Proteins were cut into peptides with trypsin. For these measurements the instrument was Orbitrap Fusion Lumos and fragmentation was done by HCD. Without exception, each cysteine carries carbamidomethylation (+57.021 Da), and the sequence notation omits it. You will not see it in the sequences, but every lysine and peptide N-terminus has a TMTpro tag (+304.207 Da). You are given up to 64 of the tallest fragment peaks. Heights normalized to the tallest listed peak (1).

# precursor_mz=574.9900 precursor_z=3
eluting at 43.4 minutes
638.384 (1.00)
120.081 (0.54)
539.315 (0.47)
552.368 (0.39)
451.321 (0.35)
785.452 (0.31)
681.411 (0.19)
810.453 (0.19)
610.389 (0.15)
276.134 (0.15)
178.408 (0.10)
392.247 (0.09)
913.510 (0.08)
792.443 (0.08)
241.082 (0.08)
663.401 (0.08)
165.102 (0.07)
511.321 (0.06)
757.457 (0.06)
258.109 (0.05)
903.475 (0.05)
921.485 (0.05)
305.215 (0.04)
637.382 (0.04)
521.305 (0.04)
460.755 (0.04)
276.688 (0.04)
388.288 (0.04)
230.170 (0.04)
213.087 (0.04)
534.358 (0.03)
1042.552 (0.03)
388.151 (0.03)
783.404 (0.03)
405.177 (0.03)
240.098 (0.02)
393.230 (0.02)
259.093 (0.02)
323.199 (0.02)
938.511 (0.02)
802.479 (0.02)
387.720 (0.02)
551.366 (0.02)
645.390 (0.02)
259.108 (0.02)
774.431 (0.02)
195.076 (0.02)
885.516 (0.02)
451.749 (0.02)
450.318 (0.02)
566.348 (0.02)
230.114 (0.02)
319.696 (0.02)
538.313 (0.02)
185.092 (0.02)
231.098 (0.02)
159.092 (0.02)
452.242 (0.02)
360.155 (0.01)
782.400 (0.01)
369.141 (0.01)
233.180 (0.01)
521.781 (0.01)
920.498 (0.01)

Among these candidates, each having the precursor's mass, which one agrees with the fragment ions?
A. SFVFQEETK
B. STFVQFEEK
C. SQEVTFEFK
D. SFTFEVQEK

A

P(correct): 0.99
Fragment ions: 638.384 [b3] | 120.081 [F immonium] | 539.315 [b2] | 552.368 [y2] | 451.321 [y1] | 785.452 [b4] | 681.411 [y3] | 810.453 [y4] | 610.389 [a3] | 276.134 [int. FQ] | 392.247 [b1] | 913.510 [b5] | 792.443 [y4-H2O] | 241.082 [int. EE-H2O] | 663.401 [y3-H2O] | 511.321 [a2] | 757.457 [a4] | 258.109 [int. QE] | 921.485 [y5-NH3] | 305.215 [whole tag] | 521.305 [b2-H2O] | 460.755 [y5-H2O++] | 276.688 [y2++] | 213.087 [int. ET-H2O] | 534.358 [y2-H2O] | 1042.552 [b6] | 405.177 [int. FQE] | 240.098 [int. QE-H2O] | 259.093 [int. EE] | 938.511 [y5] | 885.516 [a5] | 230.114 [int. QE-CO] | 231.098 [int. ET] | 920.498 [y5-H2O]